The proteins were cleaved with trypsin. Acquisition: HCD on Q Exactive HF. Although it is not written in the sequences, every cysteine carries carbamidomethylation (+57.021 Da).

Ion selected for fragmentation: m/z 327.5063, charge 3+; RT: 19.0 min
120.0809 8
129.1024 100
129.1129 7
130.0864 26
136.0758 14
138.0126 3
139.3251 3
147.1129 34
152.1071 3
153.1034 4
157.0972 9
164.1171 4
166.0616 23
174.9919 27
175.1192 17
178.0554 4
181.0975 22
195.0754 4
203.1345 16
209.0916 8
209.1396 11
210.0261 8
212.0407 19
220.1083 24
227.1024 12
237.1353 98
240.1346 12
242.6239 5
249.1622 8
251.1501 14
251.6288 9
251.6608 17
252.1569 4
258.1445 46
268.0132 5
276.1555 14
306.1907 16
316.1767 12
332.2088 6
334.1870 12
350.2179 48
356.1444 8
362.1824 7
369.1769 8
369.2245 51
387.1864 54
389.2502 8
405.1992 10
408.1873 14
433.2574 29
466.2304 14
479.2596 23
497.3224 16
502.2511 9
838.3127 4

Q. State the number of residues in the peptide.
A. Number of residues: 8.

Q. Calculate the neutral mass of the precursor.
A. First m/z − 1.00728, then × 3: 979.497 Da.

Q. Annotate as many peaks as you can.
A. y_1-H2O (129.10); y_1-NH3 (130.09); y_1 (147.11); b_2-H2O (240.13); b_2 (258.14); y_6++ (362.18); b_3-H2O (369.18); b_3 (387.19); y_4 (466.23)

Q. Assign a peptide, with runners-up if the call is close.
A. KEEKATM[Oxidation]K
ID confidence: probable, 85%

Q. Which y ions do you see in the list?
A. y1, y4 and y6.

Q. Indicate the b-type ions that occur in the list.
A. b2 and b3.

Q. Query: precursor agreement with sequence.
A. The theoretical value, m/z 327.5076, yields a relative error of -3.8 ppm.

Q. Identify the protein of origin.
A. Zinc finger CW-type PWWP domain protein 1 (ZCWPW1, Q9H0M4), residues 63 to 70.